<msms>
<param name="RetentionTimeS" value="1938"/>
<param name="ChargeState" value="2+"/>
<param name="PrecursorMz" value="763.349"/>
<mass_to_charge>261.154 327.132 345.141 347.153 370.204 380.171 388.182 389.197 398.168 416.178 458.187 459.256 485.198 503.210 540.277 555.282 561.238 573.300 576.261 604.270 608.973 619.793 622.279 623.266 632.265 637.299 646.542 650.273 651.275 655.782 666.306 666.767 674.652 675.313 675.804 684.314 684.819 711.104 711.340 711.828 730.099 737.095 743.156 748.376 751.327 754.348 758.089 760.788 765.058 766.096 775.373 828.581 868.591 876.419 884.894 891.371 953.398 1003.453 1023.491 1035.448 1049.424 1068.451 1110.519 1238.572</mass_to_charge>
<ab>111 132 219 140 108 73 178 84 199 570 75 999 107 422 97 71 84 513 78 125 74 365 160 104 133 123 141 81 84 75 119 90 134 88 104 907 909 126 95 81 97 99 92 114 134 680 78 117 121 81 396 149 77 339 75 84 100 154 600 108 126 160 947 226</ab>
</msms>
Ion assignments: 261.154 [y3 +GGK] | 459.256 [y5 +PT] | 573.300 [y6 +N] | 775.373 [y7 +W(ox)] | 876.419 [y8 +T] | 1023.491 [y9 +F] | 1110.519 [y10 +S] | 1238.572 [y12 +GA] | 619.793 [y12²⁺] | 684.314 [y13²⁺ +E] | 345.141 [b4] | 416.178 [b5 +A] | 503.210 [b6 +S] | 650.273 [b7 +F] | 751.327 [b8 +T] | 953.398 [b9 +W(ox)] | 555.282 [y6-H2O] | 675.313 [y13-H2O²⁺] | 675.804 [y13-NH3²⁺] | 327.132 [b4-H2O] | 398.168 [b5-H2O] | 485.198 [b6-H2O] | 632.265 [b7-H2O] | 1049.424 [b10-H2O] | 388.182 [a5] | 622.279 [a7] | 754.348 [precursor-H2O²⁺] | 684.819 [y13²⁺ isotope]
Plausible peptides:
1. SAEGASFTW(ox)NPTGGK (probable)
Monoisotopic mass: 1524.6845 Da
Matched intensity: 73%
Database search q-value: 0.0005
Observed mass: 1524.683 Da
Order not fixed by the main ion series: S1-A2, P11-T12, G13-K15

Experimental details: The material is from Bos taurus. The study examines the gut microbiome of a herd of rewilded cattle foraging on forest plants, grasses and seaweeds, using metagenomics, metaproteomics and plant DNA sequencing. Faecal samples from one collection period were analysed by metaproteomics to see which forages are digested and how microbial functions look. Microbial cells washed off faeces with tert-butanol/Tween buffer, bead-beaten in SDS lysis buffer, cleaned by SDS-PAGE, in-gel trypsin digestion; nano-LC-MS/MS on a timsTOF Pro. Sample conditions: material: feces; setting: rewilded free-ranging herd, forest and coastal foraging; extract: microbial cell protein, in-gel tryptic digest. Enzyme used for proteolysis: trypsin. MS used: timsTOF Pro.